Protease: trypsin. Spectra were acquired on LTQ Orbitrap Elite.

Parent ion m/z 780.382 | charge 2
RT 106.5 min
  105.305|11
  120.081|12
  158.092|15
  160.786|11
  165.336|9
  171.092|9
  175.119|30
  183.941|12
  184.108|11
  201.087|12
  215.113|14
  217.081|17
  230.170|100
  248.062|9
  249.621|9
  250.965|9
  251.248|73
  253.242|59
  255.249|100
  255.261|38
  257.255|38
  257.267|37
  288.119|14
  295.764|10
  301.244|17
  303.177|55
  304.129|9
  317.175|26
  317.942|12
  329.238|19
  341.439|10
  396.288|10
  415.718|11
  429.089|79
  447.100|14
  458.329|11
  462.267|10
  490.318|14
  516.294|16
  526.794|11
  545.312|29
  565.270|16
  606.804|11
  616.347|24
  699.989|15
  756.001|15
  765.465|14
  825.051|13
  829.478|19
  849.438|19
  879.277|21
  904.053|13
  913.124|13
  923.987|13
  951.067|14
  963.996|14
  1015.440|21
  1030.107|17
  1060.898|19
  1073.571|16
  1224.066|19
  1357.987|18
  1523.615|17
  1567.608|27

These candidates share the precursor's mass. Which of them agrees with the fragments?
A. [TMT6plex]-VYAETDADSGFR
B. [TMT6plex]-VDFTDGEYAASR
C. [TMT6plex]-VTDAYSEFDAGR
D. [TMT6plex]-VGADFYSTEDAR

Option: C; peptide: [TMT6plex]-VTDAYSEFDAGR.

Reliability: 99%
Peak assignments: 230.170 cleaved tag | 303.177 y3 | 175.119 y1 | 545.312 b3 | 616.347 b4 | 1015.440 y9 | 329.238 b1 | 301.244 a1 | 565.270 y5 | 158.092 y1-NH3 | 215.113 y2-NH3 | 120.081 imm F